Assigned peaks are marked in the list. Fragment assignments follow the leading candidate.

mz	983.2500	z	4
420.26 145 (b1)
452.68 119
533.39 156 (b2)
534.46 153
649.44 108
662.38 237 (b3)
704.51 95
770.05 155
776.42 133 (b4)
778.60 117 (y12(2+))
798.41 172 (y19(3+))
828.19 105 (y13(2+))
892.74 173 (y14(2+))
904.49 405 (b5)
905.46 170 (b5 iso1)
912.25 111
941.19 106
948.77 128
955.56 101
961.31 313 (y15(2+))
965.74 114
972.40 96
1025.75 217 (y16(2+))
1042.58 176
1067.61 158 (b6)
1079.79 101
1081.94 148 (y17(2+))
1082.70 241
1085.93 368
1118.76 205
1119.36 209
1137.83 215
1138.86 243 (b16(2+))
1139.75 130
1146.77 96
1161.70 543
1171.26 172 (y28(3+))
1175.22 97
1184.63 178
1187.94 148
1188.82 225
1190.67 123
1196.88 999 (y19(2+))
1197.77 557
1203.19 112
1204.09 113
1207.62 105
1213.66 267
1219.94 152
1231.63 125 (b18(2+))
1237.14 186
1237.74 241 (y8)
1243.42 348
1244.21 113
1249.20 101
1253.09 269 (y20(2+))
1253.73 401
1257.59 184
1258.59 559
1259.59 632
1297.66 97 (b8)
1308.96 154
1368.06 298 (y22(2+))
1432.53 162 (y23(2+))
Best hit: (tmtpro)-DIENQYETQITQIEHEVSSSGQE(cam)VQSSAK(tmtpro), 0.50; or (tmtpro)-DIENQYETQITQIEH(cam)EVSSSGQEVQSSAK(tmtpro), 0.10
These differ only in where the modification sits.
Observed mass: 3928.971 Da

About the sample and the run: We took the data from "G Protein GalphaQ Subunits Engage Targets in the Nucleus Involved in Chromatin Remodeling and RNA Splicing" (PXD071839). The biological source of the sample is Homo sapiens. Biotin labeling (500 µM, 1 h), streptavidin pulldown, on-bead trypsin digestion, TMT10plex labeling, high-pH reversed-phase fractionation into 8 fractions; nano-LC C18 on Orbitrap Fusion with multinotch SPS-MS3; Proteome Discoverer 2.4. Sample conditions: strain: HEK293A; material: cells; extract: streptavidin pulldown of biotinylated proteins; multiplexed conditions: Galphaq(Q209L)-TurboID, Galphaq(wild type)-TurboID, TurboID-CaaX control. The digesting enzyme was trypsin. Run on Orbitrap Fusion, fragmented with CID. Fragments were measured at unit resolution, so match them within 0.5 m/z.